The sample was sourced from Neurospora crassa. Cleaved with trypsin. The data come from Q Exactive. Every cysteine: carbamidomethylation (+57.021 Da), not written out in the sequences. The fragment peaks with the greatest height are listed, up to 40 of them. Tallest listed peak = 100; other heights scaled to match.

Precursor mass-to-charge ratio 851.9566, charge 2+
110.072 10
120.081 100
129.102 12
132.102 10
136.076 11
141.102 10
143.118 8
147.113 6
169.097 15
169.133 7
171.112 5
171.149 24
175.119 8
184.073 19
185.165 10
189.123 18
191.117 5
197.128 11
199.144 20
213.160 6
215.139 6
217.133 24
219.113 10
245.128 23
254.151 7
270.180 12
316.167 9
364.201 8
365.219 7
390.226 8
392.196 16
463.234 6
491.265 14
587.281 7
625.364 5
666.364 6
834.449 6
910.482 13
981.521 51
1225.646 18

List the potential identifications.
FPAPVLGPMAPFFAAGL (0.99)

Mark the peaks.
y1 at 132.10, y2 at 189.12, b2 at 245.13, b3 at 316.17, b6 at 625.36, b9 at 910.48, b10 at 981.52, b12 at 1225.65, y2-H2O at 171.11, a2 at 217.13, int(PA-CO) at 141.10, int(PA) at 169.10, int(PV-CO) at 169.13, int(VL-CO) at 185.17, int(FA-CO) at 191.12, int(PV) at 197.13, int(VL) at 213.16, int(FA) at 219.11, int(VLG) at 270.18, int(PAPV) at 365.22, int(PFF) at 392.20, int(APFF) at 463.23, immonium F at 120.08

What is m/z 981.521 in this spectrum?
At m/z 981.521: b10, corresponding to the first 10 residues (FPAPVLGPMA), charge 1+.